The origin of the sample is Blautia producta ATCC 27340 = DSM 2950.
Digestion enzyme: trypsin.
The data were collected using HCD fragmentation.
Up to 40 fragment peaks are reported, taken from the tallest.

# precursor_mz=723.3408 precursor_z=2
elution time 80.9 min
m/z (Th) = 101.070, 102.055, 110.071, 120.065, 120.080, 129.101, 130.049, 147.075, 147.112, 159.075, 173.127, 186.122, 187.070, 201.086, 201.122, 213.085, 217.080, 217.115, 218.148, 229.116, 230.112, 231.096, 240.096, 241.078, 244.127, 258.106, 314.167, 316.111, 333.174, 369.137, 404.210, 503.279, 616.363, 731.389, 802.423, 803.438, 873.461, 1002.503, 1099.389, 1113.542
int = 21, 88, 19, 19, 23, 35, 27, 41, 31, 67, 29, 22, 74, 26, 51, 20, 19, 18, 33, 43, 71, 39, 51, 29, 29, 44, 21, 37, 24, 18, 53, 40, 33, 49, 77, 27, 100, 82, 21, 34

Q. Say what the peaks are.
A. 147.112 y1, 218.148 y2, 333.174 y3, 404.210 y4, 503.279 y5, 616.363 y6, 731.389 y7, 802.423 y8, 873.461 y9, 1002.503 y10, 187.070 b2, 316.111 b3, 129.101 y1-H2O, 201.122 y2-NH3, 1113.542 y11-NH3, 159.075 a2, 201.086 int. AE, 229.116 int. N[Deamidated]I, 230.112 int. EQ-CO, 240.096 int. EQ-H2O, 258.106 int. EQ, 101.070 imm. Q, 102.055 imm. E

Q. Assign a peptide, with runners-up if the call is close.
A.
1) DAEQEAAN[Deamidated]IVADAK, 0.99

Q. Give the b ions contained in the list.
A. b2 and b3.

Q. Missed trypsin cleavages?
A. There are none.